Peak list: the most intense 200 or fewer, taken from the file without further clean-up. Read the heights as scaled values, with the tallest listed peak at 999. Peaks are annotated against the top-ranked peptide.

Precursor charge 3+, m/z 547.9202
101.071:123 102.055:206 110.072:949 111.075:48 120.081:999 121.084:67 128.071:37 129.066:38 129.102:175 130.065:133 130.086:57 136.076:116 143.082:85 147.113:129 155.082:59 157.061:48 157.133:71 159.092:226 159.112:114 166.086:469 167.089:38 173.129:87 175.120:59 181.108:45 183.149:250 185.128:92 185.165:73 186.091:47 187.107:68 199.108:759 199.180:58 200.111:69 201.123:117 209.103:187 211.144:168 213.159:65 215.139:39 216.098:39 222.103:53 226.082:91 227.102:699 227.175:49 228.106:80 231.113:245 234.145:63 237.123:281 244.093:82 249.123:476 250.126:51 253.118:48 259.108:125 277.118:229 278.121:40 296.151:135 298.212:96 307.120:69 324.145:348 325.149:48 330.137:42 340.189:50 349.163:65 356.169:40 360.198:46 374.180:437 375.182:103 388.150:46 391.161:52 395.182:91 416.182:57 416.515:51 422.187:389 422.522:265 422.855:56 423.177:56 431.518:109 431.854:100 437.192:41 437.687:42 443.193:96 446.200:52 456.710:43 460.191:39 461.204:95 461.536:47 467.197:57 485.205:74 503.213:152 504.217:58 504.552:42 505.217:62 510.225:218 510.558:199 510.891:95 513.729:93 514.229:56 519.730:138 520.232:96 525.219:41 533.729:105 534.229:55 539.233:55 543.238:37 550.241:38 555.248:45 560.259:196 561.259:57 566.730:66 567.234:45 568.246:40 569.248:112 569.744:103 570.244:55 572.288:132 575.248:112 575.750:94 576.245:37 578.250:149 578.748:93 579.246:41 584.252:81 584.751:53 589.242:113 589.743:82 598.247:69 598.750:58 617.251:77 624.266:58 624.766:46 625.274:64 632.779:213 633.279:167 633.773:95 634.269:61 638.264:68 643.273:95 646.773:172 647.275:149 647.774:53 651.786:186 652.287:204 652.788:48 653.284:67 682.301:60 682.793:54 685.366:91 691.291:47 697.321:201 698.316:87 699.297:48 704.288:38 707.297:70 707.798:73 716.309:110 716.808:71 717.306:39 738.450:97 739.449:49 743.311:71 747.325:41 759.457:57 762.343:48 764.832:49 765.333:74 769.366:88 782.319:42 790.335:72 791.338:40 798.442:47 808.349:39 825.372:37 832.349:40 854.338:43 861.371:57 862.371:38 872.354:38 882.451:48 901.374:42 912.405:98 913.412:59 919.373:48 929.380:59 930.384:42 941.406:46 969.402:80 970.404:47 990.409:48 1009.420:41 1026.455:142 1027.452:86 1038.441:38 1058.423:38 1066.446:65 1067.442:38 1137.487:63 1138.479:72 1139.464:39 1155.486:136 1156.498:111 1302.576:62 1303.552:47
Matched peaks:
166.086  y1
237.123  y2
374.180  y3
560.259  y4
697.321  y5
349.163  y5^2+
825.372  y6
912.405  y7
456.710  y7^2+
1026.455  y8
513.729  y8^2+
1155.486  y9
578.250  y9^2+
1302.576  y10
651.786  y10^2+
716.309  y11^2+
764.832  y12^2+
510.225  y12^3+
211.144  b2
340.189  b3
356.169  y3-H2O
808.349  y6-NH3
1009.420  y8-NH3
505.217  y8-NH3^2+
1137.487  y9-H2O
1138.479  y9-NH3
569.248  y9-H2O^2+
643.273  y10-NH3^2+
707.297  y11-H2O^2+
707.798  y11-NH3^2+
183.149  a2
391.161  int FEN
395.182  int WHA
461.204  int HWH
467.197  int NSQH
503.213  int PEFE
539.233  int SQHW
704.288  int PEFENS
101.071  imm Q
102.055  imm E
110.072  imm H
120.081  imm F
159.092  imm W
111.075  imm H M+1
121.084  imm F M+1
167.089  y1 M+1
375.182  y3 M+1
504.217  int PEFE M+1
510.558  y12^3+ M+1
510.891  y12^3+ M+2
514.229  y8^2+ M+1
561.259  y4 M+1
569.744  y9-H2O^2+ M+1
570.244  y9-H2O^2+ M+2
578.748  y9^2+ M+1
579.246  y9^2+ M+2
652.287  y10^2+ M+1
652.788  y10^2+ M+2
653.284  y10^2+ M+3
716.808  y11^2+ M+1
717.306  y11^2+ M+2
765.333  y12^2+ M+1
913.412  y7 M+1
1027.452  y8 M+1
1156.498  y9 M+1
Peptide call: LPEFENSQHWHAF
Chance of being right: 99%
Modified residues: none; Molecular formula: C77H100N20O21; Calculated mass: 1640.7372 Da; Share of listed intensity explained: 42%; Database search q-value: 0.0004; From protein: Nuclear RNA export factor 2 (nxf2, Q9VV73); Cleavage: one end was not made by the enzyme

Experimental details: The sample was prepared from Drosophila melanogaster. The proteins were cleaved with trypsin. Fragment spectra were generated by HCD and measured on Q Exactive.